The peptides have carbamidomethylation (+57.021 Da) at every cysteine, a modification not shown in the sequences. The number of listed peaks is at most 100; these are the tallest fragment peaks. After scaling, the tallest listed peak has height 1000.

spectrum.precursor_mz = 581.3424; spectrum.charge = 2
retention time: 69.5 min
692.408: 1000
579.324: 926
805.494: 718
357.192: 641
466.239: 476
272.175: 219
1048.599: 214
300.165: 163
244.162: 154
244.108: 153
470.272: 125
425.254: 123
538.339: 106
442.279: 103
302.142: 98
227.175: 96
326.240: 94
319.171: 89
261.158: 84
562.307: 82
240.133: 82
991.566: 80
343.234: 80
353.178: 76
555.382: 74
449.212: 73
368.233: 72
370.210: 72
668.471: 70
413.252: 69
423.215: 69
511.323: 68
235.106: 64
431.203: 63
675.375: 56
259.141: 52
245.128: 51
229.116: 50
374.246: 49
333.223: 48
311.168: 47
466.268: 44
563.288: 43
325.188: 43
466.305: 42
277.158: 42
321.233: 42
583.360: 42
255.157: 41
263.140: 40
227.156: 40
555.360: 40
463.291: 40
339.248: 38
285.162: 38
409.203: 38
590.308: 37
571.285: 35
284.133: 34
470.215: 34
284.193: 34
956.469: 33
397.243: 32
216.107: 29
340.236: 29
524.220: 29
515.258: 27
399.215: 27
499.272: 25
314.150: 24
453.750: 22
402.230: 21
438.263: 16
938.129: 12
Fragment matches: int. LL at 227.175, int. FS at 235.106, int. GW at 244.108, int. LF at 261.158, y(3)-NH3+ at 302.142, y(3)+ at 319.171, b(3)+ at 357.192, int. LLF at 374.246, int. WLL at 413.252, a(4)+ at 442.279, y(4)-NH3+ at 449.212, y(4)+ at 466.239, b(4)+ at 470.272, a(5)+ at 555.360, y(5)+ at 579.324, b(5)+ at 583.360, y(6)-NH3+ at 675.375, y(6)+ at 692.408, y(7)+ at 805.494, y(8)+ at 991.566, y(9)+ at 1048.599
Match: IGWLLLFSGR (almost certain)
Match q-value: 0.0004

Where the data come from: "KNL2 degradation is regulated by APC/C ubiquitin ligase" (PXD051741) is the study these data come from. This one is from Arabidopsis thaliana. Recorded for this sample: extract: IgG bead affinity purification, in-gel tryptic digest. The digest was prepared with trypsin. For these measurements the instrument was maXis.